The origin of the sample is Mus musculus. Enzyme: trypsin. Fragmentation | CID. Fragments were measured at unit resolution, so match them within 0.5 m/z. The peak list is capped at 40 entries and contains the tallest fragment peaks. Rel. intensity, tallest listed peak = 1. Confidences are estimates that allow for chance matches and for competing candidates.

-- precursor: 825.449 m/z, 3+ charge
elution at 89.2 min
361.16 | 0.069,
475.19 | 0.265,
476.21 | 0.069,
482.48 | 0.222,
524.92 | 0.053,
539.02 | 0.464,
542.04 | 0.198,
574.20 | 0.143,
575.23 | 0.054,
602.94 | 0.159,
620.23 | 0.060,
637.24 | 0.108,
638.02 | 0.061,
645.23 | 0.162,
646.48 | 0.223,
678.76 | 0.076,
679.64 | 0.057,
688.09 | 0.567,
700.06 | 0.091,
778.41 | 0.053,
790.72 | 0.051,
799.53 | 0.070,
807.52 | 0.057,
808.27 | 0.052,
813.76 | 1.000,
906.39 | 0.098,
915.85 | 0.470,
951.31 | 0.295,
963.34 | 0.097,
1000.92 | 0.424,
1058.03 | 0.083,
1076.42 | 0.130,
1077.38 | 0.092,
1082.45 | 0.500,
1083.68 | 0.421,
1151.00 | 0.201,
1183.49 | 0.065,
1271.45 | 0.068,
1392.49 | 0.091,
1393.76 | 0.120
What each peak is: 361.16 is y2, 475.19 is y3, 476.21 is y3 M+1, 574.20 is y4, 575.23 is y4 M+1, 602.94 is b9²⁺, 620.23 is b3, 637.24 is b10-H2O²⁺, 645.23 is y5, 646.48 is b10²⁺, 688.09 is b11-H2O²⁺, 700.06 is y12²⁺, 778.41 is b5, 906.39 is b6, 915.85 is b15²⁺, 951.31 is b16²⁺, 963.34 is b7, 1000.92 is b17²⁺, 1058.03 is b18²⁺, 1076.42 is b8, 1077.38 is b8 M+1, 1082.45 is y9, 1151.00 is b19²⁺, 1183.49 is y10, 1392.49 is b11
Candidates:
* [TMT6plex]-YQVSAQGIQSTPLNLAVNWR [almost certain]
Modified residues: a TMT 6/10/11-plex tag on the N-terminus
Share of listed intensity explained: 61%
Bonds covered: 13 of 19
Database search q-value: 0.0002
Source protein: SH3-containing GRB2-like protein 3-interacting protein 1 (Sgip1, Q8VD37)
Order taken from the database: Y1-V3, S4-A5, P12-L15